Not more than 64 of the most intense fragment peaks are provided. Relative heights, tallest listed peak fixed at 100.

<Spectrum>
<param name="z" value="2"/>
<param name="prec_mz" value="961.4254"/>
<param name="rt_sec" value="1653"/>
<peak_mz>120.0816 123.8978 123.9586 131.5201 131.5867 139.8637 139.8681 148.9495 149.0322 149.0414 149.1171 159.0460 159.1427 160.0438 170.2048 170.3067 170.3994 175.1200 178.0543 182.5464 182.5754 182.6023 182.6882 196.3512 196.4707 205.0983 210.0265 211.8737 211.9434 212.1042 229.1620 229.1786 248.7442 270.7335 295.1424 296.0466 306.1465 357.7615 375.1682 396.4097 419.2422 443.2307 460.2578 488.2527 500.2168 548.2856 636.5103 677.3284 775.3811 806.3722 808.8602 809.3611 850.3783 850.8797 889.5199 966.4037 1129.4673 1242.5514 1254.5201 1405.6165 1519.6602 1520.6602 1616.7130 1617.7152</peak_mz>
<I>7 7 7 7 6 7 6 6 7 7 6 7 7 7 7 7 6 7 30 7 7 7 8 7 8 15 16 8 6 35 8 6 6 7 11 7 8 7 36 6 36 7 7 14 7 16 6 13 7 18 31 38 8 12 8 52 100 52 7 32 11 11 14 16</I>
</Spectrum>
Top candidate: FGTPNYLYC[Carbamidomethyl]EEEPFR (firm, 99%)
Elemental formula: C88H120N20O27S | Calculated mass: 1920.8352 Da | Share of listed intensity explained: 66% | Bond coverage: 12 of 14 | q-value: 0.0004 | Source protein: Exported protein (KsCSTR_21230, Q1Q303) | Protein positions: 47-61 | Precursor neutral mass: 1920.836 Da | Residues the ladder does not order: F1-G2, P13-F14
Fragment assignments:
| m/z | ion |
|---|---|
| 120.0816 | F immonium |
| 175.1200 | y(1) |
| 205.0983 | b(2) |
| 212.1042 | PN internal |
| 306.1465 | b(3) |
| 375.1682 | PNY internal |
| 419.2422 | y(3) |
| 488.2527 | PNYL internal |
| 500.2168 | b(5)-NH3 |
| 548.2856 | y(4) |
| 677.3284 | y(5) |
| 775.3811 | b(7)-H2O |
| 806.3722 | y(6) |
| 808.8602 | y(12)^2 |
| 809.3611 | y(12)^2 M+1 |
| 850.3783 | y(13)-H2O^2 |
| 850.8797 | y(13)-H2O^2 M+1 |
| 966.4037 | y(7) |
| 1129.4673 | y(8) |
| 1242.5514 | y(9) |
| 1405.6165 | y(10) |
| 1519.6602 | y(11) |
| 1520.6602 | y(11) M+1 |
| 1616.7130 | y(12) |
| 1617.7152 | y(12) M+1 |

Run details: The sample was prepared from Candidatus Kuenenia stuttgartensis. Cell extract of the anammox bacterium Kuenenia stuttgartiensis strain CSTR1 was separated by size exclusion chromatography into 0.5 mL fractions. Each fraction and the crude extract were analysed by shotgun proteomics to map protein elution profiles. Experimental condition: run type: fraction series; strain: CSTR1; material: cell extract; extract: size exclusion fraction F18 (0.5 mL); fraction: F18. Peptides were generated by digestion with trypsin. Note that the data were acquired on Orbitrap Fusion with HCD fragmentation.